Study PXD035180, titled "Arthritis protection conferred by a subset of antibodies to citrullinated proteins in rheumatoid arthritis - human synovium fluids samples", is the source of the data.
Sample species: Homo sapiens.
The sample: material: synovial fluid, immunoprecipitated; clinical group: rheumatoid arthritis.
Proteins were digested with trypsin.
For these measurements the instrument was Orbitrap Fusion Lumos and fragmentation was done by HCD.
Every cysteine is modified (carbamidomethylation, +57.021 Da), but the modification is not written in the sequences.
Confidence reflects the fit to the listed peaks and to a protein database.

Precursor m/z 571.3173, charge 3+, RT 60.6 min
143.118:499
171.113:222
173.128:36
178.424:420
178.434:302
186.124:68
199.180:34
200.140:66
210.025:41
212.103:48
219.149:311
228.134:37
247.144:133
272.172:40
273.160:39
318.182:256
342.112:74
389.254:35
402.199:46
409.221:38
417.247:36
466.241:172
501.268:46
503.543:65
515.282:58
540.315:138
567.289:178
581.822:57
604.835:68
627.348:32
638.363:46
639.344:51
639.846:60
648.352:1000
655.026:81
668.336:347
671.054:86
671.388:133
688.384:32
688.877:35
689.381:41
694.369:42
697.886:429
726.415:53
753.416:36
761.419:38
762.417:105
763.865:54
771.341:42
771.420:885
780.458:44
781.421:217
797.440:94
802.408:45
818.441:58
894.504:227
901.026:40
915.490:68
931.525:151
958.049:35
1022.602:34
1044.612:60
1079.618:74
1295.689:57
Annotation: 143.12 [a2], 171.11 [b2], 186.12 [int(GK)], 219.15 [int(VF-CO)], 247.14 [int(VF)], 318.18 [b3], 389.25 [a4], 402.20 [int(SEGK)], 409.22 [y3], 417.25 [b4], 466.24 [y4], 540.32 [y10(2+)], 567.29 [y5], 604.84 [y11(2+)], 639.34 [y12-H2O(2+)], 639.85 [y12-H2O(2+)+i], 648.35 [y12(2+)], 668.34 [y6], 688.88 [y13-H2O(2+)], 689.38 [y13-H2O(2+)+i], 697.89 [y13(2+)], 762.42 [y14-H2O(2+)], 771.42 [y14(2+)], 781.42 [y7], 818.44 [b8], 894.50 [y8], 931.53 [b9], 1022.60 [y9], 1044.61 [b10], 1079.62 [y10], 1295.69 [y12]
Proposed peptides:
- AVFVSEGKILTTGFSR: confident
Chemical formula: C78H126N20O23
Monoisotopic mass: 1710.9305 Da
Explained intensity: 72%
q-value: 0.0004
Protein: Coronin-1A (CORO1A, P31146)
Residues: 226-241
Taxon: Homo sapiens
Order taken from the database: A1-V2, F14-R16